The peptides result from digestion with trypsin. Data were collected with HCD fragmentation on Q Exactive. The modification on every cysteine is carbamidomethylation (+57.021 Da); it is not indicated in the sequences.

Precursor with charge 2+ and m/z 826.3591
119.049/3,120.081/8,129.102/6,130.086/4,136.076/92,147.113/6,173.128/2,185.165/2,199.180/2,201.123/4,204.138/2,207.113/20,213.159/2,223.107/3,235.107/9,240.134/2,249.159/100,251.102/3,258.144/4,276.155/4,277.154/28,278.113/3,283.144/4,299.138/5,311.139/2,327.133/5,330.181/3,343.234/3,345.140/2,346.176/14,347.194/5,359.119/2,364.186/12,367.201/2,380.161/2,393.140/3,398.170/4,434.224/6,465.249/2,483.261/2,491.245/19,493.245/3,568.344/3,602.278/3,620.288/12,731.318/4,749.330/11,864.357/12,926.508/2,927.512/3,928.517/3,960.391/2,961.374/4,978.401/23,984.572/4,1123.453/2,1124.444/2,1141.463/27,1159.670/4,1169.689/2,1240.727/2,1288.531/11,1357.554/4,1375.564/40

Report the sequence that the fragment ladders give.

Precursor: m/z 826.3591; charge: 2+; neutral mass: 1650.704 Da.

y series, C-terminal end first, starting from the mass of water plus a proton (19.018):
y1 147.113: +128.095 = K
y2 276.155: +129.042 = E
y3 347.194: +71.039 = A
y4 434.224: +87.030 = S
y5 491.245: +57.021 = G
y6 620.288: +129.043 = E
y7 749.330: +129.042 = E
y8 864.357: +115.027 = D
y9 978.401: +114.044 = N
y10 1141.463: +163.062 = Y
y11 1288.531: +147.068 = F
y12 1375.564: +87.033 = S
MH+ - last y ion: 276.15 = perhaps L/I + Y (order unknown)

For the b series, read from the N-terminus and start from a proton (1.007):
b2 277.154: +276.147 = perhaps L/I + Y (order unknown)
b3 364.186: +87.032 = S

What the steps support is (276.147 Da)SFYNDEEGSAEK; they leave the rest open.

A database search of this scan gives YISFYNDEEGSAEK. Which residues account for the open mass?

276.147 = YI (calculated 276.147)
Peptide mass: 1650.705 Da (calculated).

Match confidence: very strong, 99%
Ions assigned:
| m/z | ion |
|---|---|
| 120.081 | immonium F |
| 129.102 | y1-H2O |
| 130.086 | y1-NH3 |
| 136.076 | immonium Y |
| 147.113 | y1 |
| 173.128 | IS-CO internal |
| 201.123 | IS internal |
| 207.113 | SF-CO internal |
| 235.107 | SF internal |
| 249.159 | a2 |
| 258.144 | y2-H2O |
| 276.155 | y2 |
| 277.154 | b2 |
| 278.113 | YN internal |
| 283.144 | FY-CO internal |
| 311.139 | FY internal |
| 345.140 | EGSA internal |
| 346.176 | b3-H2O |
| 347.194 | y3 |
| 359.119 | NDE internal |
| 364.186 | b3 |
| 380.161 | SFY-H2O internal |
| 393.140 | YND internal |
| 398.170 | SFY internal |
| 434.224 | y4 |
| 491.245 | y5 |
| 493.245 | b4-H2O |
| 602.278 | y6-H2O |
| 620.288 | y6 |
| 731.318 | y7-H2O |
| 749.330 | y7 |
| 864.357 | y8 |
| 960.391 | y9-H2O |
| 961.374 | y9-NH3 |
| 978.401 | y9 |
| 1123.453 | y10-H2O |
| 1124.444 | y10-NH3 |
| 1141.463 | y10 |
| 1288.531 | y11 |
| 1357.554 | y12-H2O |
| 1375.564 | y12 |